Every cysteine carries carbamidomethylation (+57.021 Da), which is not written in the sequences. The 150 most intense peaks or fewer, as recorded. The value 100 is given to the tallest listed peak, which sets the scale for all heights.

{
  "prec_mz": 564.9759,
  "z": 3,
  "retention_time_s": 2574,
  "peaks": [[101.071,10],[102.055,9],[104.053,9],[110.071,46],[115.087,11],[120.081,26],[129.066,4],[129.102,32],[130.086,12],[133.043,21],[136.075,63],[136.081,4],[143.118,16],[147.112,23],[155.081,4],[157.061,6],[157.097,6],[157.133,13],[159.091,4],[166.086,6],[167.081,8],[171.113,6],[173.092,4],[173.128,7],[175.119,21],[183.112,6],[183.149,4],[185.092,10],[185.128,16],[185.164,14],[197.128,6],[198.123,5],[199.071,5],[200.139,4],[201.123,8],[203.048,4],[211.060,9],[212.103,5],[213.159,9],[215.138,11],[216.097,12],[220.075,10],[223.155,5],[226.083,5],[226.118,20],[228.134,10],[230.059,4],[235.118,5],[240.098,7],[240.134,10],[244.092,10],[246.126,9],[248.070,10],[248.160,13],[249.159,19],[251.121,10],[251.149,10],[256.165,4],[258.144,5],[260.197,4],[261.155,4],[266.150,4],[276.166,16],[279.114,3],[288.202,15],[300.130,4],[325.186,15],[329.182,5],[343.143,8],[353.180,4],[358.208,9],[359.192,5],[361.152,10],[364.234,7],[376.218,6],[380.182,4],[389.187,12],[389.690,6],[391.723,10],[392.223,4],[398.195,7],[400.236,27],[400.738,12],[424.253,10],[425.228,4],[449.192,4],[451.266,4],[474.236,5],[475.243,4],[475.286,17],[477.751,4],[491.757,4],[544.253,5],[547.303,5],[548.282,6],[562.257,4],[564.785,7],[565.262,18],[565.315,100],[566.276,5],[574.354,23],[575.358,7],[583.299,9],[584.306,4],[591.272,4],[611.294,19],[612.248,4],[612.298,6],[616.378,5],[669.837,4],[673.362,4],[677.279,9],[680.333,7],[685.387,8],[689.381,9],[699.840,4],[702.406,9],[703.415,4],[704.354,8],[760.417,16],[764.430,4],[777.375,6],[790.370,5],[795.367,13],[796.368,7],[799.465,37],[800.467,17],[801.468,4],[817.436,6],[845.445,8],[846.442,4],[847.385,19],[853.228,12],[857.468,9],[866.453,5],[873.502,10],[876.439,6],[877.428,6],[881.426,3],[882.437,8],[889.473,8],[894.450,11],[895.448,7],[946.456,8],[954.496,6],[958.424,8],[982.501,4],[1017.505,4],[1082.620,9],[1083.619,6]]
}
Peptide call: CSILHPSVPQVVQTK
Certainty: secure
PTMs: only the fixed ones | Calculated monoisotopic mass: 1691.9029 Da | Precursor error: +1.8 ppm | Cleavages seen: 12 of 14 | Precursor neutral mass: 1691.906 Da | Specificity: one end was not made by the enzyme | Stretches of unproven order: C1-S2, P6-S7
Fragment ions: 101.071 imm(Q), 110.071 imm(H), 129.102 y1-H2O+, 130.086 y1-NH3+, 133.043 a1+, 147.112 y1+, 220.075 a2+, 230.059 b2-H2O+, 248.070 b2+, 248.160 y2+, 325.186 VPQ internal, 329.182 VQT internal, 343.143 b3-H2O+, 358.208 y3-H2O+, 359.192 y3-NH3+, 361.152 b3+, 364.234 ILH internal, 376.218 y3+, 389.187 b7-H2O++, 389.690 b7-H2O++ M+1, 391.723 y7-NH3++, 392.223 y7-NH3++ M+1, 398.195 b7++, 400.236 y7++, 400.738 y7++ M+1, 424.253 VPQV internal, 451.266 SILH internal, 474.236 b4+, 475.286 y4+, 574.354 y5+, 575.358 y5+ M+1, 583.299 a5+, 584.306 a5+ M+1, 611.294 b5+, 612.298 b5+ M+1, 685.387 y6-NH3+, 702.406 y6+, 703.415 y6+ M+1, 777.375 b7-H2O+, 799.465 y7+, 800.467 y7+ M+1, 801.468 y7+ M+2, 866.453 a8+, 876.439 b8-H2O+, 894.450 b8+, 895.448 b8+ M+1, 1082.620 y10+, 1083.619 y10+ M+1

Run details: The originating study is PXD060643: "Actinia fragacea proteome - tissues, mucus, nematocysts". The biological source of the sample is Actinia fragacea. Sample details: material: nematocysts; extract: SDT buffer protein extract, trypsin digest. The proteins underwent trypsin digestion. Instrument | Q Exactive HF.